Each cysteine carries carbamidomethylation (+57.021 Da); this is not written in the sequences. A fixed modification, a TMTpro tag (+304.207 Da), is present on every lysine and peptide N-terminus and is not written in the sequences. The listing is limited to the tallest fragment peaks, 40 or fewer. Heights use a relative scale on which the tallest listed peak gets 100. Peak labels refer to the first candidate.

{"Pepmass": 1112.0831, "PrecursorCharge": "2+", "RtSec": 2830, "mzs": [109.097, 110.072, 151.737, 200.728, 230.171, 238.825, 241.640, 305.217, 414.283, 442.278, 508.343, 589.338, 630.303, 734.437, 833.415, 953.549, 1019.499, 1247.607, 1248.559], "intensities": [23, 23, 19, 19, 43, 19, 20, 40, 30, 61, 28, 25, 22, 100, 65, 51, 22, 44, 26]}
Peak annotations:
- 508.343: y2 +GK
- 734.437: y4 +PE
- 442.278: b1 +H
- 589.338: b2 +F
- 833.415: b4 +ED
- 1019.499: b5 +W
- 1247.607: b7 +ID
- 414.283: a1
- 110.072: H immonium
- 305.217: intact tag
Hits:
1) HFEDWIDLEPEGK	99%
Monoisotopic mass: 2222.1505 Da; Cleavages seen: 7 of 12; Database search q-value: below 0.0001; Protein's organism: Mus musculus; Measured neutral mass: 2222.152 Da; Order not fixed by the main ion series: E3-D4, I6-D7, L8-E9, P10-E11, G12-K13

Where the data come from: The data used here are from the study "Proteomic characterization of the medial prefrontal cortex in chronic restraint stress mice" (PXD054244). The material is from Mus musculus. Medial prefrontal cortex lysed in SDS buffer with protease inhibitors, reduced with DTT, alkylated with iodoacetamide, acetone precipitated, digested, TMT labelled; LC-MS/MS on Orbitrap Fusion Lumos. Recorded for this sample: material: medial prefrontal cortex. The proteins underwent trypsin digestion. Mass spectrometer: Orbitrap Fusion Lumos.